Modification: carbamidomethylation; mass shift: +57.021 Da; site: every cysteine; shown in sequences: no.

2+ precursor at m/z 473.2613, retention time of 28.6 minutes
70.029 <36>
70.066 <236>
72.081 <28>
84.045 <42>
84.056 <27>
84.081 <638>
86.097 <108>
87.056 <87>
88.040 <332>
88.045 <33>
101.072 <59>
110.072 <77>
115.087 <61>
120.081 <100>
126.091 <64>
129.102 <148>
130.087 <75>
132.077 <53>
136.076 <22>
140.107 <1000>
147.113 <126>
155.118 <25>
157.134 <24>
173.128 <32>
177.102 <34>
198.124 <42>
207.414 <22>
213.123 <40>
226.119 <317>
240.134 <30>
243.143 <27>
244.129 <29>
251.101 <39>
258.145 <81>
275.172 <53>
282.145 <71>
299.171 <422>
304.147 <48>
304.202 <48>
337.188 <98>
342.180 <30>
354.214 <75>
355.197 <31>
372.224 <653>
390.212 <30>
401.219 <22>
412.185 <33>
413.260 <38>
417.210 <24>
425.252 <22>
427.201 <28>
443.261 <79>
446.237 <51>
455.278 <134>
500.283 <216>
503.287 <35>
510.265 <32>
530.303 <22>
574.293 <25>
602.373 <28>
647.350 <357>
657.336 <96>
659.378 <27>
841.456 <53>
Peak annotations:
m/z 147.113: y1 +K
m/z 275.172: y2 +Q
m/z 372.224: y3 +P
m/z 443.261: y4 +A
m/z 500.283: y5 +G
m/z 647.350: y6 +F
m/z 299.171: b2 +NK(+56.03)
m/z 446.237: b3 +F
m/z 574.293: b5 +GA
m/z 129.102: y1-H2O
m/z 130.087: y1-NH3
m/z 258.145: y2-NH3
m/z 354.214: y3-H2O
m/z 355.197: y3-NH3
m/z 425.252: y4-H2O
m/z 282.145: b2-NH3
m/z 87.056: a1
m/z 226.119: internal GAP
m/z 70.066: imm. P
m/z 84.045: imm. Q-NH3
m/z 84.081: imm. K-NH3
m/z 101.072: imm. Q
m/z 120.081: imm. F
Rank 1: NK(+56.03)FGAPQK
ID confidence: very likely
Mods: propionylation on K2
Elemental formula: C43H68N12O12
Theoretical neutral mass: 944.5080 Da
Mass error: +0.1 ppm
Cleavages seen: 6 of 7
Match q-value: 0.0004
Neutral mass: 944.508 Da

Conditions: Derived from Mus musculus. Conditions of this sample: strain: 3T3-L1; material: differentiating adipocyte cells; extract: acetyl-lysine peptide immunoaffinity enrichment. Digestion of the proteins employed trypsin. Spectrometer: Q Exactive HF.